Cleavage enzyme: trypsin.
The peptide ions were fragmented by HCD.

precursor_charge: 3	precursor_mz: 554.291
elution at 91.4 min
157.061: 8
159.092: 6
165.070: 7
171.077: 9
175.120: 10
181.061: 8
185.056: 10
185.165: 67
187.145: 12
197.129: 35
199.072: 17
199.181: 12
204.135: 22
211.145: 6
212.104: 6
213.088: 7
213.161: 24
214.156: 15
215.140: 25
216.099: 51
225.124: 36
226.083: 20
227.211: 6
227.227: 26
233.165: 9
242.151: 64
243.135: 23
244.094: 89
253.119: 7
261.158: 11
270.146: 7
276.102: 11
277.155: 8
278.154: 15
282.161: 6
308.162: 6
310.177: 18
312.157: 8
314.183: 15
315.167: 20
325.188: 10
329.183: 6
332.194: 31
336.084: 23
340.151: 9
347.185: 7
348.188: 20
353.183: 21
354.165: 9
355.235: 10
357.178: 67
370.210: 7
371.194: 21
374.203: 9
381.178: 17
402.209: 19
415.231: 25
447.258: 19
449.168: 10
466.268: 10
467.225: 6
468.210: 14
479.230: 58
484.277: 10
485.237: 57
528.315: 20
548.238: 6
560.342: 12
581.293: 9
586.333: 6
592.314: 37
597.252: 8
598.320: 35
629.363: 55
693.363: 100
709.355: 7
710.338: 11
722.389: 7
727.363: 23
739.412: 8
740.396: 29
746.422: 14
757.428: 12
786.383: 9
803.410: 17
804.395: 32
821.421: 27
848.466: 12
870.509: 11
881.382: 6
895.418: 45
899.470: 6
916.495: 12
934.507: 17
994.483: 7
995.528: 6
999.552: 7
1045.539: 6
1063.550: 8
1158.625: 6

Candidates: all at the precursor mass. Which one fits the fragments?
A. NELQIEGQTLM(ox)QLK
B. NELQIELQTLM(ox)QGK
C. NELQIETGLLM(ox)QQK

(B)

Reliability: near certain
Annotated peaks: [(204.135, "y2"), (332.194, "y3"), (479.230, "y4"), (592.314, "y5"), (693.363, "y6"), (347.185, "y6(2+)"), (821.421, "y7"), (934.507, "y8"), (1063.550, "y9"), (244.094, "b2"), (357.178, "b3"), (485.237, "b4"), (598.320, "b5"), (727.363, "b6"), (314.183, "y3-H2O"), (315.167, "y3-NH3"), (415.231, "y4-CH4SO"), (528.315, "y5-CH4SO"), (629.363, "y6-CH4SO"), (803.410, "y7-H2O"), (804.395, "y7-NH3"), (402.209, "y7-H2O(2+)"), (870.509, "y8-CH4SO"), (916.495, "y8-H2O"), (999.552, "y9-CH4SO"), (1045.539, "y9-H2O"), (1158.625, "y10-H2O"), (226.083, "b2-H2O"), (340.151, "b3-NH3"), (467.225, "b4-H2O"), (468.210, "b4-NH3"), (581.293, "b5-NH3"), (709.355, "b6-H2O"), (710.338, "b6-NH3"), (216.099, "a2"), (329.183, "a3"), (187.145, "TL-CO internal"), (197.129, "TL-H2O internal"), (214.156, "LQ-CO internal"), (215.140, "TL internal"), (225.124, "EL-H2O internal"), (242.151, "LQ internal"), (243.135, "EL internal"), (276.102, "M(ox)Q internal"), (353.183, "ELQ-H2O internal"), (355.235, "LQI internal"), (371.194, "ELQ internal"), (484.277, "ELQI internal")]